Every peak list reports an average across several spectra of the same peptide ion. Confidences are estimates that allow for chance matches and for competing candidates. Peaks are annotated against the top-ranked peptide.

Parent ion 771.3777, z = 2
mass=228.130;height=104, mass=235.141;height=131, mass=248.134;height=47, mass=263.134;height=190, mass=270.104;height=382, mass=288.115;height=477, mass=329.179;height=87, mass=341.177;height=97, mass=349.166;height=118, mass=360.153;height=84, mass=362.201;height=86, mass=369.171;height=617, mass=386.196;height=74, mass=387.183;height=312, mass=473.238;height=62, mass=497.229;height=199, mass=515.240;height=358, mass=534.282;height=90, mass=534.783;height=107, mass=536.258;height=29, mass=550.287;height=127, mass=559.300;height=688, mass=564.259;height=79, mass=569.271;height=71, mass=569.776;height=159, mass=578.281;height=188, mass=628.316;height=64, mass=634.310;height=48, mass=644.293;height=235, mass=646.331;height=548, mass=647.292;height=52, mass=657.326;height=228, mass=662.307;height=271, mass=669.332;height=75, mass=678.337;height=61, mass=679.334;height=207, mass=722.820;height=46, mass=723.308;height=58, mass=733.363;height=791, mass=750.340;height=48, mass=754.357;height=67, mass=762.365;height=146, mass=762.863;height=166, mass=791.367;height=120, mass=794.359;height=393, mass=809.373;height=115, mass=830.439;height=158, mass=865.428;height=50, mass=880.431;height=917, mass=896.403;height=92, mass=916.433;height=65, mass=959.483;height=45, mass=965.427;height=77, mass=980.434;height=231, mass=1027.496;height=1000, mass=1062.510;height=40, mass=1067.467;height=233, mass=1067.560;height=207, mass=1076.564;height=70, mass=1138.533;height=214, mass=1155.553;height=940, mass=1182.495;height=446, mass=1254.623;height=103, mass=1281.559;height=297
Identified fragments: [(228.130, "int. VQ"), (270.104, "b3-H2O"), (288.115, "b3"), (329.179, "int. TVQ"), (349.166, "y3"), (369.171, "b4-H2O"), (387.183, "b4"), (497.229, "b5-H2O"), (515.240, "b5"), (559.300, "y5"), (569.271, "y10-H2O++"), (578.281, "y10++"), (628.316, "y6-H2O"), (634.310, "a6"), (644.293, "b6-H2O"), (646.331, "y6"), (662.307, "b6"), (669.332, "y12-H2O++"), (678.337, "y12++"), (733.363, "y7"), (762.365, "p-H2O++"), (762.863, "p-H2O++ 13C"), (791.367, "b7-H2O"), (809.373, "b7"), (880.431, "y8"), (896.403, "b8"), (965.427, "b9-H2O"), (1027.496, "y9"), (1138.533, "y10-NH3"), (1155.553, "y10"), (1254.623, "y11")]
Top candidate: DATVQFFSSPLDSK
ID confidence: high, 99%
Modifications: none
Molecular formula: C69H104N16O24
Theoretical neutral mass: 1540.7409 Da
Residues the ladder does not order: D1-A2, P10-L11, D12-K14

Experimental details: The sample comes from Zea mays. Frag. method: CID.